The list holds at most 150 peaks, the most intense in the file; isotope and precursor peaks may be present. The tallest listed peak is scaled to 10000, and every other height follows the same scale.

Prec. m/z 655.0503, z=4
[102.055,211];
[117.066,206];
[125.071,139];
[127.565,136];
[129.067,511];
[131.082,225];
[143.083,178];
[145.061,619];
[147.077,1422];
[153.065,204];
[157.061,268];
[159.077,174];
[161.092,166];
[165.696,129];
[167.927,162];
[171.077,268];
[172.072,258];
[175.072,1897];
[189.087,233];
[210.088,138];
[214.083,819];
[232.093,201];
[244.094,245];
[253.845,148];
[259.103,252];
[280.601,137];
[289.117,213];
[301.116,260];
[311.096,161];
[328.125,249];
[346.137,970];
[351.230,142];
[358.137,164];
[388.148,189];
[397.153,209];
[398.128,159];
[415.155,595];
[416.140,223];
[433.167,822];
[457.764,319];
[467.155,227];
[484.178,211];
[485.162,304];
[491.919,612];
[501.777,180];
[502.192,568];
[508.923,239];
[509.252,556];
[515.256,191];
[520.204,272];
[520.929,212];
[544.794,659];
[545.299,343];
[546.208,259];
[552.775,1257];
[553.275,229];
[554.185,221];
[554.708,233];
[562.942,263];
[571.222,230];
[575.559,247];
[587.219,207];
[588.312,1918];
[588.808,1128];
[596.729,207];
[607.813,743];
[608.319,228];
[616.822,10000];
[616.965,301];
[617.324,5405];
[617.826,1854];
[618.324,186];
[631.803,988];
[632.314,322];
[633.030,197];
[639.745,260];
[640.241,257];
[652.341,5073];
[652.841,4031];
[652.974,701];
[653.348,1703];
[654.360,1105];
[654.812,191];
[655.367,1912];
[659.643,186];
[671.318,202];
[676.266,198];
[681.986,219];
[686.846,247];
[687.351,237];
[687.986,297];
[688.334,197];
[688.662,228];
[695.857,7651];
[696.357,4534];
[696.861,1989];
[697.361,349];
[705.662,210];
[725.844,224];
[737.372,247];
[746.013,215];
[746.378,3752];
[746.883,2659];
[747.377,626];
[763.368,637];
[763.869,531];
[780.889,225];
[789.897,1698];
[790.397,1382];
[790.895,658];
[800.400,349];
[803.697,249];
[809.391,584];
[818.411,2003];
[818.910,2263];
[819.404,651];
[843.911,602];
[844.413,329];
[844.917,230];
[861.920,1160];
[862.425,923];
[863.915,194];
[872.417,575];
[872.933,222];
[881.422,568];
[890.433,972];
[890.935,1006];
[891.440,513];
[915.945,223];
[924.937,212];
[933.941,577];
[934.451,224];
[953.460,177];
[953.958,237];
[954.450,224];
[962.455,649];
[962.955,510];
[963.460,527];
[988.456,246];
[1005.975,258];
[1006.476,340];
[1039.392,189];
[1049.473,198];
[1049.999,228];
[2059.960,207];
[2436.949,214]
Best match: SSGNSSSSGSGSGSTSAGSSSPGARRETK - 0.99
Chemical formula: C97H165N37O48 | Theoretical neutral mass: 2616.1608 Da | Precursor mass error: +4.3 ppm | Intensity explained: 78% | Protein match: Aspartyl/asparaginyl beta-hydroxylase (ASPH, Q12797) | Position in protein: 9-37 | Measured neutral mass: 2616.172 Da | Order not shown by the fragments: P22-K29
Fragment assignments: 457.764 = y8^2 | 544.794 = y10^2 | 588.312 = y11^2 | 616.822 = y12^2 | 652.341 = y13^2 | 695.857 = y14^2 | 746.378 = y15^2 | 789.897 = y16^2 | 818.411 = y17^2 | 861.920 = y18^2 | 890.433 = y19^2 | 933.941 = y20^2 | 962.455 = y21^2 | 1005.975 = y22^2 | 175.072 = b2 | 232.093 = b3 | 346.137 = b4 | 433.167 = b5 | 520.204 = b6 | 1039.392 = b13 | 607.813 = y12-H2O^2 | 686.846 = y14-H2O^2 | 737.372 = y15-H2O^2 | 780.889 = y16-H2O^2 | 809.391 = y17-H2O^2 | 881.422 = y19-H2O^2 | 924.937 = y20-H2O^2 | 953.460 = y21-H2O^2 | 953.958 = y21-NH3^2 | 157.061 = b2-H2O | 214.083 = b3-H2O | 328.125 = b4-H2O | 415.155 = b5-H2O | 416.140 = b5-NH3 | 502.192 = b6-H2O | 676.266 = b8-H2O | 147.077 = a2 | 117.066 = int(SG-CO) | 129.067 = int(AG) | 131.082 = int(SA-CO) | 145.061 = int(SG) | 159.077 = int(SA) | 161.092 = int(ST-CO) | 171.077 = int(ST-H2O) | 172.072 = int(GN) | 189.087 = int(ST) | 259.103 = int(SGN) | 289.117 = int(NSS) | 102.055 = immonium E | 545.299 = y10^2+i | 588.808 = y11^2+i | 608.319 = y12-H2O^2+i | 617.324 = y12^2+i | 617.826 = y12^2+2i | 618.324 = y12^2+3i | 652.841 = y13^2+i | 653.348 = y13^2+2i | 687.351 = y14-H2O^2+i | 696.357 = y14^2+i | 696.861 = y14^2+2i | 697.361 = y14^2+3i | 746.883 = y15^2+i | 790.397 = y16^2+i | 790.895 = y16^2+2i | 818.910 = y17^2+i | 862.425 = y18^2+i | 890.935 = y19^2+i | 891.440 = y19^2+2i | 934.451 = y20^2+i | 962.955 = y21^2+i | 963.460 = y21^2+2i | 1006.476 = y22^2+i

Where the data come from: Taxon: Homo sapiens. Recorded for this sample: material: colorectal tissue, microdissected cells (FFPE); clinical group: cancer. Digestion was done with trypsin. Fragmentation: HCD.